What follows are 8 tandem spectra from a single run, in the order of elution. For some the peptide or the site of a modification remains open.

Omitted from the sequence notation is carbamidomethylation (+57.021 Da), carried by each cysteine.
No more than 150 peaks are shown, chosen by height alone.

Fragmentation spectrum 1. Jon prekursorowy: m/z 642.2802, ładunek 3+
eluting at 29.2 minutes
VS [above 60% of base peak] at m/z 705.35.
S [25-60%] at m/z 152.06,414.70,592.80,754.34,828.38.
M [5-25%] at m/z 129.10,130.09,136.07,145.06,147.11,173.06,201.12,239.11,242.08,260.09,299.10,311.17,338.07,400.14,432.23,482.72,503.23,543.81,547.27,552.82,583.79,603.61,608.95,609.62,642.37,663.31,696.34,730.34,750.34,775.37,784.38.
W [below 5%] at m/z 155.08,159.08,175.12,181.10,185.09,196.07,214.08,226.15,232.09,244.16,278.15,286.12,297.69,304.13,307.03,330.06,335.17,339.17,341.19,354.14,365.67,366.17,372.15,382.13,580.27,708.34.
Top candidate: DGSGTPSRHS(+79.97)LSGSSPGMK, 65%; DGSGTPS(+79.97)RHSLSGSSPGMK, 30%
Positional isomers that this scan does not fully resolve.
Peak annotations, taking the likeliest candidate:
- 705.35: y14-H3PO4++
- 754.34: y14++
- 432.23: y4+
- 784.38: y16-H3PO4++
- 129.10: y1-H2O+
- 147.11: y1+
- 750.34: y8+
- 609.62: precursor-H3PO4+++
- 173.06: b2+
- 400.14: b5-H2O+
- 145.06: a2+
- 663.31: y7+
- 482.72: b10-H3PO4++
- 242.08: b3-H2O+
- 130.09: y1-NH3+
- 201.12: int. LS
- 260.09: b3+
- 299.10: b4-H2O+
- 232.09: a3+
- 278.15: y2+
- 155.08: int. PG
- 341.19: int. PSR
- 185.09: int. PS
- 335.17: y3+
- 159.08: int. GT
- 286.12: int. PGM

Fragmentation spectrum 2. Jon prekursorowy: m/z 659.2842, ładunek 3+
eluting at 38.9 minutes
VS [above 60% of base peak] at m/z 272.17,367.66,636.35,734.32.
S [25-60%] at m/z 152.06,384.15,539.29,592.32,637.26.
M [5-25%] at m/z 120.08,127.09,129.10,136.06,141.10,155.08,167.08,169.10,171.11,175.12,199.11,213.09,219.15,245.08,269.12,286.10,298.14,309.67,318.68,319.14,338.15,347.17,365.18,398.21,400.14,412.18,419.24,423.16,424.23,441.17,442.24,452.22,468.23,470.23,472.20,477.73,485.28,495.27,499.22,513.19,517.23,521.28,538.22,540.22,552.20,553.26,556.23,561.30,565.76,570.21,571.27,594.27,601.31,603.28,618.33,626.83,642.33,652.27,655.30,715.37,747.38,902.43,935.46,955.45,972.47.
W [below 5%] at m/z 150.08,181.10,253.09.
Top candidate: SSEGGVGVGPGGGDEPPTS(+79.97)PR, 80%; SSEGGVGVGPGGGDEPPT(+79.97)SPR, 5%
Positional isomers that this scan does not fully resolve.
Peak annotations, taking the likeliest candidate:
- 272.17: y2+
- 734.32: y6+
- 367.66: y6++
- 636.35: y6-H3PO4+
- 637.26: y5+
- 539.29: y5-H3PO4+
- 384.15: int. PGGGD
- 318.68: y6-H3PO4++
- 175.12: y1+
- 319.14: y5++
- 556.23: b7-H2O+
- 155.08: int. GP
- 269.12: int. GPGG
- 127.09: int. GP-CO
- 652.27: y13++
- 655.30: b8-H2O+
- 513.19: int. PGGGDE
- 286.10: b3-H2O+
- 199.11: int. PT
- 400.14: b5-H2O+
- 517.23: b6+
- 442.24: y4-H3PO4+
- 171.11: int. PT-CO
- 245.08: int. DE
- 603.28: y13-H3PO4++
- 540.22: y4+
- 499.22: b6-H2O+
- 181.10: int. PT-H2O

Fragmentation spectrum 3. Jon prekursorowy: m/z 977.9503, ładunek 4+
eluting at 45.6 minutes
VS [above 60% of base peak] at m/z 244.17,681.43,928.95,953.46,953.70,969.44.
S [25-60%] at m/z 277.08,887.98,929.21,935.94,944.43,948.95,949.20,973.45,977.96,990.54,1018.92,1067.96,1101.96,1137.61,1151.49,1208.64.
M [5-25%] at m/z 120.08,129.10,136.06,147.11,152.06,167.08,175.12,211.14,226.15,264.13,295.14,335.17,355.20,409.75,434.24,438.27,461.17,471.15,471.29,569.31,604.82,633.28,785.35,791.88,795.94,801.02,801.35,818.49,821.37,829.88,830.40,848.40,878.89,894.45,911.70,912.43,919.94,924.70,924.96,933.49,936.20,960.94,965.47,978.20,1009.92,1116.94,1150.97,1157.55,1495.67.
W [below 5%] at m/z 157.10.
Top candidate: S(+79.97)PQNSHSHSTPSSSVRPNS(+79.97)PSPTALAFGDHPIVQPK, 40%; S(+79.97)PQNSHSHST(+79.97)PSSSVRPNSPSPTALAFGDHPIVQPK, 10%; SPQNSHSHST(+79.97)PSSSVRPNS(+79.97)PSPTALAFGDHPIVQPK, 5%
Positional isomers that this scan does not fully resolve.
Peak annotations, taking the likeliest candidate:
- 953.70: precursor-H3PO4++++ 13C
- 953.46: precursor-H3PO4++++
- 681.43: y6+
- 244.17: y2+
- 977.96: precursor++++
- 1137.61: y10+
- 887.98: y17++
- 990.54: y9+
- 1208.64: y11+
- 1018.92: b19-H3PO4++
- 973.45: precursor-H2O++++
- 129.10: y1-H2O+
- 978.20: precursor++++ 13C
- 295.14: b3-H3PO4+
- 569.31: y10++
- 409.75: y7++
- 226.15: y2-H2O+
- 1150.97: b21-H2O++
- 936.20: y35++++
- 818.49: y7+
- 829.88: b16-H3PO4++
- 471.29: y4+
- 147.11: y1+
- 438.27: int. PIVQ
- 795.94: y15++
- 604.82: y11++
- 355.20: y3-NH3+
- 167.08: b2-H3PO4+
- 633.28: b6-H3PO4+
- 120.08: imm. F

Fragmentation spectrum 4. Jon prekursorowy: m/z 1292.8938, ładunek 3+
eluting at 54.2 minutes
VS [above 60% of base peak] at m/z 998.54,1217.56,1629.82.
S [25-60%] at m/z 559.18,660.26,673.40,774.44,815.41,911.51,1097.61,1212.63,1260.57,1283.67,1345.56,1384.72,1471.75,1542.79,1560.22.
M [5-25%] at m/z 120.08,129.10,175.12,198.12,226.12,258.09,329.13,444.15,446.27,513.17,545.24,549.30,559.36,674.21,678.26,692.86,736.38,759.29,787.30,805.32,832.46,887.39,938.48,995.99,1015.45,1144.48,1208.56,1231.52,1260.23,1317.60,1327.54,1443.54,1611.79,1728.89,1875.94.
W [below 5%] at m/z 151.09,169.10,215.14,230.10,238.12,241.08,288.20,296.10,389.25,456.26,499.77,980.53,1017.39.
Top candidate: KS(+79.97)MSEDGGLQESNPCADDFVSASTADVSHTNLGTIR, 80%; KSMS(+79.97)EDGGLQESNPCADDFVSASTADVSHTNLGTIR, 15%
Positional isomers that this scan does not fully resolve.
Peak annotations, taking the likeliest candidate:
- 1629.82: y16+
- 998.54: y9+
- 1217.56: y23++
- 1471.75: y14+
- 1345.56: b13-H3PO4+
- 1212.63: y11+
- 1097.61: y10+
- 774.44: y7+
- 1283.67: y12+
- 1384.72: y13+
- 911.51: y8+
- 1260.57: precursor-H3PO4+++ 13C
- 559.18: int. PCADD
- 660.26: b6-H3PO4+
- 815.41: y16++
- 1560.22: y30++
- 1542.79: y15+
- 673.40: y6+
- 1728.89: y17+
- 887.39: b9-H3PO4+
- 1015.45: b10-H3PO4+
- 446.27: y4+
- 1208.56: y23-H2O++
- 1144.48: b11-H3PO4+
- 444.15: int. PCAD
- 1260.23: precursor-H3PO4+++
- 938.48: y18++
- 1443.54: b13+
- 736.38: y14++
- 1611.79: y16-H2O+
- 175.12: y1+
- 1875.94: y18+
- 995.99: y19++
- 1231.52: b12-H3PO4+
- 692.86: y13++
- 545.24: b5-H3PO4+
- 549.30: y10++
- 258.09: int. PC
- 559.36: y5+
- 120.08: imm. F
- 329.13: int. PCA
- 198.12: b2-H3PO4+
- 499.77: y9++
- 980.53: y9-H2O+
- 288.20: y2+
- 389.25: y3+
- 456.26: y8++
- 230.10: int. PC-CO
- 296.10: b2+
- 215.14: int. TI

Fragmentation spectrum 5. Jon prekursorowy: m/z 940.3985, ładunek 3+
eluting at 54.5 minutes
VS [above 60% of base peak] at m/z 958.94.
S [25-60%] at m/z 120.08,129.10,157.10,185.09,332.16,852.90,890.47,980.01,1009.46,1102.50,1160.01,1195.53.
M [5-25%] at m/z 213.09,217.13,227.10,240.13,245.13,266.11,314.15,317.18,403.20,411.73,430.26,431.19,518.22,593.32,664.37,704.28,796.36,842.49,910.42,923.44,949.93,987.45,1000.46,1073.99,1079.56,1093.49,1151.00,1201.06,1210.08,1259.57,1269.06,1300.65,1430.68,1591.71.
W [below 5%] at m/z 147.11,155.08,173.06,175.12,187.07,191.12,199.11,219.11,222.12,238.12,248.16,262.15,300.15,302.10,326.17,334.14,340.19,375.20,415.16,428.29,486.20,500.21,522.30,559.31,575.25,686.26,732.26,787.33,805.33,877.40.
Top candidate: SPFADGETPDICMDNIRENEIS(+79.97)TK, 98%
Peak annotations:
- 958.94: y16-H3PO4++
- 1102.50: y19-H3PO4++
- 120.08: imm. F
- 1160.01: y20-H3PO4++
- 1009.46: y17-H3PO4++
- 129.10: y1-H2O+
- 1195.53: y21-H3PO4++
- 852.90: y14-H3PO4++
- 332.16: b3+
- 157.10: a2+
- 185.09: b2+
- 1269.06: y22-H3PO4++
- 1591.71: y13-H3PO4+
- 518.22: b5+
- 403.20: b4+
- 314.15: b3-H2O+
- 796.36: y13-H3PO4++
- 431.19: int. PFAD
- 217.13: int. PF-CO
- 430.26: y4-H3PO4+
- 245.13: int. PF
- 1073.99: y18-H3PO4++
- 593.32: y10-H3PO4++
- 213.09: int. PD
- 1300.65: y11-H3PO4+
- 910.42: y15-H3PO4++
- 704.28: b7+
- 317.18: y3-H3PO4+
- 787.33: b8-H2O+
- 805.33: b8+
- 248.16: y2+
- 191.12: int. FA-CO
- 147.11: y1+
- 219.11: int. FA
- 732.26: int. PDICMD
- 500.21: b5-H2O+
- 302.10: int. DGE
- 326.17: int. PDI
- 334.14: int. FAD
- 199.11: int. TP
- 187.07: int. AD
- 559.31: y5-H3PO4+
- 575.25: b6+
- 415.16: y3+
- 173.06: int. DG
- 486.20: int. PDIC

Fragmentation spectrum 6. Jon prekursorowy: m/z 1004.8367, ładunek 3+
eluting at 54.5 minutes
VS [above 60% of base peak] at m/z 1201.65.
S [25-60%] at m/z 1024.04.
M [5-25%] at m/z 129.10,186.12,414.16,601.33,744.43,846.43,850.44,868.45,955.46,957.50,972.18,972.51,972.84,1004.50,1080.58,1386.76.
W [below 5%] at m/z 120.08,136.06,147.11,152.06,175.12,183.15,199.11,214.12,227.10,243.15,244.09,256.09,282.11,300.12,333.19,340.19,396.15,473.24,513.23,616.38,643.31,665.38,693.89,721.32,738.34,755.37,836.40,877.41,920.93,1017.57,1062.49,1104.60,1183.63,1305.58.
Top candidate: S(+79.97)TENVNKLPELSSFGKPSSSVQGTGLIR, 60%; ST(+79.97)ENVNKLPELSSFGKPSSSVQGTGLIR, 25%
Positional isomers that this scan does not fully resolve.
Peak annotations, taking the likeliest candidate:
- 1201.65: y12+
- 1024.04: y20++
- 972.51: precursor-H3PO4+++ 13C
- 972.18: precursor-H3PO4+++
- 1080.58: y21++
- 972.84: precursor-H3PO4+++ 13C2
- 868.45: b8-H3PO4+
- 186.12: int. GK
- 1386.76: y14+
- 601.33: y12++
- 744.43: y7+
- 414.16: b4-H3PO4+
- 665.38: y13++
- 513.23: b5-H3PO4+
- 1104.60: y11+
- 1017.57: y10+
- 693.89: y14++
- 1183.63: y12-H2O+
- 616.38: y6+
- 175.12: y1+
- 227.10: int. PE
- 120.08: imm. F
- 340.19: int. LPE
- 333.19: int. FGK
- 300.12: b3-H3PO4+
- 243.15: int. NK
- 214.12: int. NV
- 244.09: int. EN
- 199.11: int. PE-CO

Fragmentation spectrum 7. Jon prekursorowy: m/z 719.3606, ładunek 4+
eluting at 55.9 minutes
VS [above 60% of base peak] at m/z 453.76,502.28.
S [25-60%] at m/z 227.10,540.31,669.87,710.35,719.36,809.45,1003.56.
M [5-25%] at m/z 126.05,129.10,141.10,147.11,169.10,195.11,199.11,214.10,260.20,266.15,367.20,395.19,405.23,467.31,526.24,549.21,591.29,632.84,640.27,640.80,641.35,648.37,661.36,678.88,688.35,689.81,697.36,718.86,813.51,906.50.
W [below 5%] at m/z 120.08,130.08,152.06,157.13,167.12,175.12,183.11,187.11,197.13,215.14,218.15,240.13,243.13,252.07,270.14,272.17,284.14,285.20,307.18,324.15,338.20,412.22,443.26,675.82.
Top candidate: RKT(+79.97)VS(+79.97)FSAIEVVPAPEPPPATPPQAK, 35%; RKT(+79.97)VSFS(+79.97)AIEVVPAPEPPPATPPQAK, 35%; RKTVS(+79.97)FS(+79.97)AIEVVPAPEPPPATPPQAK, 20%
Positional isomers that this scan does not fully resolve.
Peak annotations, taking the likeliest candidate:
- 502.28: y10++
- 453.76: y9++
- 809.45: y8+
- 719.36: precursor++++
- 227.10: int. PE
- 1003.56: y10+
- 540.31: y5+
- 906.50: y9+
- 591.29: b10-H3PO4++
- 405.23: y8++
- 640.27: b10++
- 395.19: int. PAPE
- 169.10: int. PA
- 689.81: b11++
- 147.11: y1+
- 129.10: y1-H2O+
- 199.11: int. TP
- 141.10: int. PA-CO
- 195.11: int. PP
- 467.31: b4-H3PO4+
- 367.20: int. PPAT
- 266.15: int. PAP
- 120.08: imm. F
- 130.08: y1-NH3+
- 324.15: int. PEP
- 443.26: y4+
- 197.13: int. VP
- 243.13: int. IE
- 167.12: int. PP-CO
- 215.14: int. IE-CO
- 218.15: y2+
- 285.20: b2+
- 270.14: int. PAT

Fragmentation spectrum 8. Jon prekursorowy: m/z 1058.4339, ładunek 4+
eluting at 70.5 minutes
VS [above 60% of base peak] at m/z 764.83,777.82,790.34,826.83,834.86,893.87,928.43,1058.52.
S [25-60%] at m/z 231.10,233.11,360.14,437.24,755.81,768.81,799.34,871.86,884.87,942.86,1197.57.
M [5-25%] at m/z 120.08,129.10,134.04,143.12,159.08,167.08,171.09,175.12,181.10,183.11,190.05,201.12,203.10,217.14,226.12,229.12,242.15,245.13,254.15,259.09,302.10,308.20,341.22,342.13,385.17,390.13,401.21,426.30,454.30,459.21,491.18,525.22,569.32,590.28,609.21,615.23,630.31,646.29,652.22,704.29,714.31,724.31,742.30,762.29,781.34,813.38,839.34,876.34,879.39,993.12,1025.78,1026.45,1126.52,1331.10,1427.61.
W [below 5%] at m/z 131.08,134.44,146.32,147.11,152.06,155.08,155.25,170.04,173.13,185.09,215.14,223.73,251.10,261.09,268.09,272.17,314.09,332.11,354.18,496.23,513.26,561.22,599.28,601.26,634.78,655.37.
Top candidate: LGLGIDEDDPTADDTSAAVTEEMPPLEGDDDTS(+79.97)RMEEVD, 60%; LGLGIDEDDPTADDTSAAVTEEMPPLEGDDDT(+79.97)SRMEEVD, 25%
Positional isomers that this scan does not fully resolve.
Peak annotations, taking the likeliest candidate:
- 893.87: y16-H3PO4++
- 928.43: b9+
- 942.86: y16++
- 360.14: int. TEE
- 1197.57: b12+
- 233.11: y2+
- 437.24: int. PPLE
- 1126.52: b11+
- 813.38: b8+
- 454.30: b5+
- 134.04: y1+
- 341.22: b4+
- 426.30: a5+
- 1427.61: b14+
- 385.17: int. DPTA
- 569.32: b6+
- 308.20: int. PPL
- 143.12: a2+
- 459.21: int. VTEE
- 491.18: int. TEEM
- 302.10: int. ADD
- 390.13: int. EEM
- 242.15: int. AAV
- 342.13: int. TEE-H2O
- 332.11: int. DDT

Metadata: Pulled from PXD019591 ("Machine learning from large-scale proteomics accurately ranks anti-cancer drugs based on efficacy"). The sample under study is from Homo sapiens. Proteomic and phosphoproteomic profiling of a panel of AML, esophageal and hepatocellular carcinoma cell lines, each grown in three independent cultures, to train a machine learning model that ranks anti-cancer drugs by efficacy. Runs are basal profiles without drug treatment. Sample details: material: cancer cell line. Proteins were digested with trypsin. The peptides were measured on Q Exactive Plus.